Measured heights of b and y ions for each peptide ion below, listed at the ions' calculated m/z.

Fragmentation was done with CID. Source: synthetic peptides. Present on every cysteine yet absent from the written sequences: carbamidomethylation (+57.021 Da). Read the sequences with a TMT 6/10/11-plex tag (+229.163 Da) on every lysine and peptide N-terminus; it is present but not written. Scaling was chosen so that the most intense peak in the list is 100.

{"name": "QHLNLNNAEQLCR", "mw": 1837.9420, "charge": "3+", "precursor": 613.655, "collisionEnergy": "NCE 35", "Mz": [248.147, 288.650, 304.690, 335.150, 353.171, 358.229, 361.711, 418.253, 445.711, 448.234, 475.274, 495.288, 502.733, 532.296, 559.275, 567.815, 576.292, 632.336, 672.838, 696.365, 705.335, 722.415, 741.368, 752.907, 776.372, 832.922, 835.499, 890.415, 949.542, 1004.458, 1117.542, 1231.585], "rel_int": [9, 1, 13, 21, 4, 7, 93, 55, 1, 25, 69, 43, 6, 81, 45, 100, 39, 36, 10, 33, 61, 12, 4, 21, 46, 16, 10, 40, 6, 30, 9, 3], "ann": ["b2++", "y4++", "b3++", "y2", "y5++", "b1", "b4++", "b5++", "y7++", "y3", "b6++", "b2", "y8++", "b7++", "y9++", "b8++", "y4", "b9++", "y11++", "b10++", "y5", "b4", "y12++", "b11++", "y6", "b12++", "b5", "y7", "b6", "y8", "y9", "y10"]}

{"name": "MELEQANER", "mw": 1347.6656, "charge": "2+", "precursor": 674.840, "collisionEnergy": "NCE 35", "Mz": [304.162, 361.211, 418.204, 489.242, 490.253, 603.337, 617.300, 732.380, 746.343, 859.427, 860.439, 931.476, 988.469, 1045.519, 1174.561], "rel_int": [4, 29, 6, 19, 79, 46, 76, 100, 26, 68, 72, 43, 48, 24, 54], "ann": ["y2", "b1", "y3", "y4", "b2", "b3", "y5", "b4", "y6", "y7", "b5", "b6", "y8", "b7", "b8"]}

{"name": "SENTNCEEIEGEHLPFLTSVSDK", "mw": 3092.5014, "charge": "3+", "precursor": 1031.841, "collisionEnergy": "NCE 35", "Mz": [376.276, 446.245, 489.787, 491.303, 560.288, 578.335, 611.848, 661.335, 668.390, 677.403, 736.919, 764.435, 775.378, 801.440, 865.483, 879.876, 894.472, 935.409, 936.418, 951.015, 978.567, 984.944, 1015.536, 1058.478, 1064.452, 1080.057, 1115.020, 1125.635, 1165.544, 1193.494, 1209.060, 1217.094, 1222.688, 1258.594, 1267.618, 1302.110, 1306.578, 1324.639, 1335.772, 1359.624, 1435.621, 1472.831, 1492.642, 1621.685, 1758.744, 1871.828], "rel_int": [16, 2, 2, 2, 3, 7, 2, 2, 3, 4, 3, 10, 5, 3, 21, 100, 4, 7, 58, 8, 13, 5, 7, 7, 5, 1, 8, 5, 3, 8, 1, 1, 84, 3, 2, 2, 8, 3, 11, 10, 7, 3, 3, 12, 2, 1], "ann": ["y1", "b2", "y7++", "y2", "b3", "y3", "y9++", "b4", "y10++", "y4", "y11++", "y5", "b5", "y12++", "y6", "b13++", "y14++", "b6", "b14++", "y15++", "y7", "b15++", "y16++", "b16++", "b7", "y17++", "b17++", "y8", "b18++", "b8", "b19++", "y19++", "y9", "b20++", "y20++", "b21++", "b9", "y21++", "y10", "b22++", "b10", "y11", "b11", "b12", "b13", "b14"]}

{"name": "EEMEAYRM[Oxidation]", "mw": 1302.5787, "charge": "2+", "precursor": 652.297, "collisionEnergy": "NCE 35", "Mz": [322.154, 359.213, 485.218, 488.255, 556.255, 569.774, 685.297, 748.339, 816.338, 819.376, 945.380, 982.439, 1138.540], "rel_int": [2, 16, 6, 33, 78, 100, 3, 81, 21, 40, 16, 34, 2], "ann": ["y2", "b1", "y3", "b2", "y4", "b7++", "y5", "b4", "y6", "b5", "y7", "b6", "b7"]}

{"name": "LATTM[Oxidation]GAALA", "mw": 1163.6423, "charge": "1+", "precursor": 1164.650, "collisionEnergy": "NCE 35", "Mz": [343.254, 414.291, 515.339, 616.387, 763.422, 820.444, 822.403, 891.481, 962.518, 1075.602], "rel_int": [1, 4, 6, 8, 8, 5, 1, 29, 55, 100], "ann": ["b1", "b2", "b3", "b4", "b5", "b6", "y9", "b7", "b8", "b9"]}

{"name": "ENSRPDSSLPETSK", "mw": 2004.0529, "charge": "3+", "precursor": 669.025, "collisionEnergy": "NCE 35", "Mz": [359.213, 376.276, 395.729, 463.308, 464.738, 473.256, 508.254, 551.770, 560.288, 564.355, 608.312, 656.838, 693.398, 716.389, 721.360, 723.393, 766.910, 771.883, 790.451, 815.400, 823.931, 903.535, 928.469, 990.567, 1077.599, 1102.533, 1215.617, 1289.679], "rel_int": [14, 7, 7, 10, 100, 5, 6, 16, 3, 29, 33, 5, 8, 2, 24, 2, 3, 6, 59, 4, 16, 6, 6, 4, 30, 2, 8, 4], "ann": ["b1", "y1", "y5++", "y2", "b6++", "b2", "b7++", "b8++", "b3", "y3", "b9++", "b10++", "y4", "b4", "b11++", "y11++", "y12++", "b12++", "y5", "b13++", "y13++", "y6", "b6", "y7", "y8", "b8", "b9", "y10"]}

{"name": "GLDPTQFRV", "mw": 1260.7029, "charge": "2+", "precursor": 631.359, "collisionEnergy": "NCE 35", "Mz": [287.192, 400.276, 515.303, 572.819, 713.403, 747.415, 841.462, 862.442, 988.530], "rel_int": [2, 3, 100, 5, 2, 94, 4, 1, 1], "ann": ["b1", "b2", "b3", "b8++", "b5", "y6", "b6", "y7", "b7"]}

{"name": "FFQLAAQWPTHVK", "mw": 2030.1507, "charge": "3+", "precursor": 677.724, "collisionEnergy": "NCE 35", "Mz": [306.705, 357.229, 376.276, 377.239, 405.755, 475.344, 498.795, 524.307, 562.824, 598.343, 612.403, 633.861, 652.366, 690.404, 713.451, 754.433, 765.450, 778.914, 810.503, 828.448, 836.487, 907.524, 996.583, 1035.583, 1195.678, 1221.662, 1419.762], "rel_int": [15, 4, 51, 12, 41, 38, 16, 5, 3, 4, 28, 4, 19, 3, 20, 1, 26, 17, 100, 15, 21, 26, 11, 57, 2, 21, 2], "ann": ["y3++", "y4++", "y1", "b1", "y5++", "y2", "y6++", "b2", "y7++", "y8++", "y3", "y9++", "b3", "y10++", "y4", "y11++", "b4", "b11++", "y5", "b12++", "b5", "b6", "y6", "b7", "y8", "b8", "b10"]}

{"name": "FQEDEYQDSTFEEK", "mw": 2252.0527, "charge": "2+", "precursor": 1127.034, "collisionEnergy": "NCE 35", "Mz": [376.276, 377.239, 505.318, 606.801, 634.340, 749.367, 781.429, 878.409, 882.477, 969.509, 1041.473, 1084.536, 1169.531, 1212.595, 1284.558, 1371.590, 1375.658, 1472.638, 1504.700, 1619.727, 1748.749, 1876.829, 1877.792], "rel_int": [11, 8, 27, 5, 25, 74, 12, 31, 9, 100, 21, 20, 16, 11, 90, 6, 21, 4, 40, 16, 16, 3, 12], "ann": ["y1", "b1", "y2", "y8++", "b3", "b4", "y4", "b5", "y5", "y6", "b6", "y7", "b7", "y8", "b8", "b9", "y9", "b10", "y10", "y11", "b12", "y13", "b13"]}